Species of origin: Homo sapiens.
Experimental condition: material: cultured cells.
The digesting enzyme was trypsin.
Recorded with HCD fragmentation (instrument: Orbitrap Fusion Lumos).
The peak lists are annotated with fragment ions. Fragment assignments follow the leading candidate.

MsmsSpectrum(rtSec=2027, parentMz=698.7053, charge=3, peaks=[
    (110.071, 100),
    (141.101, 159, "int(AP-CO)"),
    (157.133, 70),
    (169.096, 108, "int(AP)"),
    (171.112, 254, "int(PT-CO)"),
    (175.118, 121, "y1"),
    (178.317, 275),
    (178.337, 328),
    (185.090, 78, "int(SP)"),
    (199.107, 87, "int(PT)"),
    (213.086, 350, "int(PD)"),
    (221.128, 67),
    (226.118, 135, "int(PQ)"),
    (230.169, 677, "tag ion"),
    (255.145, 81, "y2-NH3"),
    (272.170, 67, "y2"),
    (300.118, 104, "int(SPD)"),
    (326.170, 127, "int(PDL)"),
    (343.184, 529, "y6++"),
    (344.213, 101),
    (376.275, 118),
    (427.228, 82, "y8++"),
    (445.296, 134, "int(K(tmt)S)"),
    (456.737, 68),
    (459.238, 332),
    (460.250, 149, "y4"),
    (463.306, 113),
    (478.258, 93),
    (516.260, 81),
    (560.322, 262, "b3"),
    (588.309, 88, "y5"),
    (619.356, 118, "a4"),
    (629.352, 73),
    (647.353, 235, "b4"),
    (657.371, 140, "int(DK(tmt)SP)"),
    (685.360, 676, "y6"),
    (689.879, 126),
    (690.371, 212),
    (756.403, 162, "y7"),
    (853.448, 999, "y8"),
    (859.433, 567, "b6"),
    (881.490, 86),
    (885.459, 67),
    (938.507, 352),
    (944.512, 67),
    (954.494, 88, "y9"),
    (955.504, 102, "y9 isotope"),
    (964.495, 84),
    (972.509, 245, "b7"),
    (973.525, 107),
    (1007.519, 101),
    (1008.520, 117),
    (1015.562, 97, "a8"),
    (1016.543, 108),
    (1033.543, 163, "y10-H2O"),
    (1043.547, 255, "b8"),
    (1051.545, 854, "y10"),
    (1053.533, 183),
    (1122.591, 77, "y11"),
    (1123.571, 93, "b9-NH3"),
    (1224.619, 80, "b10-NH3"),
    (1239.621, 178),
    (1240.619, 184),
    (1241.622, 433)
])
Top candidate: SDK(tmt)SPDLAPTPAPQSTPR
ID confidence: 98%
Also possible: nothing close
Mods: a TMT 6/10/11-plex tag on K3
Calculated mass: 2093.0956 Da
Intensity explained: 67%
Bond coverage: 13 of 17
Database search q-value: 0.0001
Protein match: Eukaryotic translation initiation factor 2A (EIF2A, Q9BY44)
Organism: Homo sapiens
Measured neutral mass: 2093.094 Da
Order not fixed by the main ion series: S1-K3, P5-D6, S15-T16